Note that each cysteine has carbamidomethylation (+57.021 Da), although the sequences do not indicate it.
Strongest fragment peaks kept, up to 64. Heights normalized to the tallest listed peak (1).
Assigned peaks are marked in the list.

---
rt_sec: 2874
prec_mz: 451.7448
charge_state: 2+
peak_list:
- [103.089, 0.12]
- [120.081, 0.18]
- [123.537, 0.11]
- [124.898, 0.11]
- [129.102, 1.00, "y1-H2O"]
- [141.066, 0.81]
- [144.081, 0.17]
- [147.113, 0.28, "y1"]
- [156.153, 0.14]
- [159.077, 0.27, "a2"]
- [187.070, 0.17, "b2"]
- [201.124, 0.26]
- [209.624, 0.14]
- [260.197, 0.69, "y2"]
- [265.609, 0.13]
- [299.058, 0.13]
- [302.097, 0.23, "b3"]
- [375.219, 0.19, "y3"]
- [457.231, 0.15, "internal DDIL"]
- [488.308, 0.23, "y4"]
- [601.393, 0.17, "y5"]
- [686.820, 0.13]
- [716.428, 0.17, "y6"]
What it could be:
* ADDILDLK (99%)
Mods: none; Elemental formula: C39H67N9O15; Calculated mass: 901.4757 Da; Explained intensity: 59%; Protein match: Conserved oligomeric Golgi complex subunit 4 (COG4, Q9H9E3); Order not fixed by the main ion series: A1-D2

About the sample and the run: In terms of species, the sample is from Homo sapiens. Sample details: run type: fraction series; material: kidney cortex biopsy, pooled; fraction: gel slice 09. Protein cleavage by trypsin. The instrument was Q Exactive HF.